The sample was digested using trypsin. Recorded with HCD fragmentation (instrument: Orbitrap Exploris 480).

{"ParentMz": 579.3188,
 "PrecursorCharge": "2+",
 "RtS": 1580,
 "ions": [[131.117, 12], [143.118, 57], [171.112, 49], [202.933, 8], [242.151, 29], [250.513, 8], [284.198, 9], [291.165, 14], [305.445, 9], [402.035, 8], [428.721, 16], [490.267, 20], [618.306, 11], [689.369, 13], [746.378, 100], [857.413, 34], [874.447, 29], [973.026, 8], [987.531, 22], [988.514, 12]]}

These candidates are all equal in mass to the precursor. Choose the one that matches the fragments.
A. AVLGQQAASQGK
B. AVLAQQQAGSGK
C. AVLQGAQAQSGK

C.

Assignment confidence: 99%
Peak labels: 291.165 [y(3)]; 490.267 [y(5)]; 689.369 [y(7)]; 746.378 [y(8)]; 874.447 [y(9)]; 987.531 [y(10)]; 171.112 [b(2)]; 284.198 [b(3)]; 857.413 [y(9)-NH3]; 428.721 [y(9)-H2O++]; 143.118 [a(2)]; 242.151 [internal-LQ]